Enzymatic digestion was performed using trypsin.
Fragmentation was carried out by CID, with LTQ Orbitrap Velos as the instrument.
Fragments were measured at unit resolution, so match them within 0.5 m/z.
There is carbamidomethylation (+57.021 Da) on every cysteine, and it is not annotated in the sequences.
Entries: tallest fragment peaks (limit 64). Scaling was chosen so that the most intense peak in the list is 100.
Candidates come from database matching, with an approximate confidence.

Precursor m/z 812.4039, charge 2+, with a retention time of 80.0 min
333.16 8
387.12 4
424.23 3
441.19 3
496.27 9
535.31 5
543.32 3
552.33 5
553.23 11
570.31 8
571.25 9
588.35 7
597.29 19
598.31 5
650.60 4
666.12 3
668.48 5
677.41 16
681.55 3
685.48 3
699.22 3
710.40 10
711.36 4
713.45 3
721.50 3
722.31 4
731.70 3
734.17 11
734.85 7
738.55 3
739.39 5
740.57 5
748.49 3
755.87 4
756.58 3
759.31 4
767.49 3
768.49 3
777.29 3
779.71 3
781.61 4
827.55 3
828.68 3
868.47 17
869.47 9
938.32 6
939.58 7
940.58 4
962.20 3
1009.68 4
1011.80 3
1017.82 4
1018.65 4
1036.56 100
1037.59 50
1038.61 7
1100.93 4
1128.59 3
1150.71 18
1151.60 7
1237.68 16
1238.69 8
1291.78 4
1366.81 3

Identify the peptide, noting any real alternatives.
SGLESNPAASLTYWK
Reliability: confident

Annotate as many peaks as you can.
333.16 -> y2, 387.12 -> b4, 496.27 -> y3, 570.31 -> b6-H2O, 571.25 -> b6-NH3, 588.35 -> b6, 597.29 -> y4, 598.31 -> y4 13C, 710.40 -> y5, 711.36 -> y5 13C, 739.39 -> b8-NH3, 827.55 -> b9, 868.47 -> y7, 869.47 -> y7 13C, 939.58 -> y8, 940.58 -> y8 13C, 1036.56 -> y9, 1037.59 -> y9 13C, 1128.59 -> b12, 1150.71 -> y10, 1151.60 -> y10 13C, 1237.68 -> y11, 1238.69 -> y11 13C, 1291.78 -> b13, 1366.81 -> y12

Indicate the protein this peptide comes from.
Solute-binding protein family 5 domain-containing protein (mhp164, Q601N8, Mesomycoplasma hyopneumoniae), residues 713 to 727.